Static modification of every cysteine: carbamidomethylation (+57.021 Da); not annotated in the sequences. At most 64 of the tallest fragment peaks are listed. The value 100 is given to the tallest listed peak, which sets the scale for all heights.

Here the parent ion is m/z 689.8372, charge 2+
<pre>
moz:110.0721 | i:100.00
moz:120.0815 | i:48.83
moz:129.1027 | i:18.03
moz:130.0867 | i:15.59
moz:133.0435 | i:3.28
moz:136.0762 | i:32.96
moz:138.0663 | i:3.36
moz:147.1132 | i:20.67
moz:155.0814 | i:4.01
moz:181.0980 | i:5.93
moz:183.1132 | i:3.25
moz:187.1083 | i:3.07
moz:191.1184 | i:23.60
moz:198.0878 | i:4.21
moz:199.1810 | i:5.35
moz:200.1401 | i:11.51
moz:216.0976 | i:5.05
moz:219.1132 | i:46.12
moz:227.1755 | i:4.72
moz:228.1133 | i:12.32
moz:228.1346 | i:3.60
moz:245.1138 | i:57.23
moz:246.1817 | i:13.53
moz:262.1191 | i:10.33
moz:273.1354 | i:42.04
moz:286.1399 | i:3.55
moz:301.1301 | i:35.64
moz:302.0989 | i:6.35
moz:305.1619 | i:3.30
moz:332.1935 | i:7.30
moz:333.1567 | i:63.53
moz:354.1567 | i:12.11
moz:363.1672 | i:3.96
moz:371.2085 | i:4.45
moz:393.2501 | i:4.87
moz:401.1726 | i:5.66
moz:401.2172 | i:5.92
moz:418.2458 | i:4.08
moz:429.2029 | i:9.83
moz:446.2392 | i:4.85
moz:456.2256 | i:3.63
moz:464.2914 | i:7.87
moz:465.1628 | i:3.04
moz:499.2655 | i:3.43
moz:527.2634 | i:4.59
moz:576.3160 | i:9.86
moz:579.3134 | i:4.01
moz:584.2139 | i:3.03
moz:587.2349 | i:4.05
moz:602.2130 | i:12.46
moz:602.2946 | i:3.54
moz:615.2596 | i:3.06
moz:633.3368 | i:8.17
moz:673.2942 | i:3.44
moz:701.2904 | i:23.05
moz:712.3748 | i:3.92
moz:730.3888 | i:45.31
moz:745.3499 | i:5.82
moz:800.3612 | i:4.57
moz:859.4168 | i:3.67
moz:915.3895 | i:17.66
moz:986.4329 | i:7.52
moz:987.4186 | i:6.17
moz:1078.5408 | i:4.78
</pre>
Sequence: HYADDVVDAFVK - confident, 99%
Calculated monoisotopic mass: 1377.6565 Da | Precursor error: +2.4 ppm | Intensity explained: 59% | Order taken from the database: H1-Y2, A3-D5
Fragment annotation: 110.0721 -> Imm-H, 120.0815 -> Imm-F, 129.1027 -> y1-H2O+, 130.0867 -> y1-NH3+, 136.0762 -> Imm-Y, 147.1132 -> y1+, 191.1184 -> int(AF-CO), 219.1132 -> int(AF), 246.1817 -> y2+, 273.1354 -> a2+, 286.1399 -> int(VDA), 301.1301 -> b2+, 302.0989 -> int(ADD), 354.1567 -> b3-H2O+, 393.2501 -> y3+, 464.2914 -> y4+, 465.1628 -> int(YADD), 579.3134 -> y5+, 584.2139 -> b5-H2O+, 602.2130 -> b5+, 673.2942 -> a6+, 701.2904 -> b6+, 800.3612 -> b7+, 915.3895 -> b8+, 986.4329 -> b9+, 1078.5408 -> y10+

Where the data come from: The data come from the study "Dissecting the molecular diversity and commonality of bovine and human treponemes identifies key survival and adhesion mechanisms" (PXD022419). Sample conditions: material: cell pellet. The protease here was trypsin. Spectra from Q Exactive.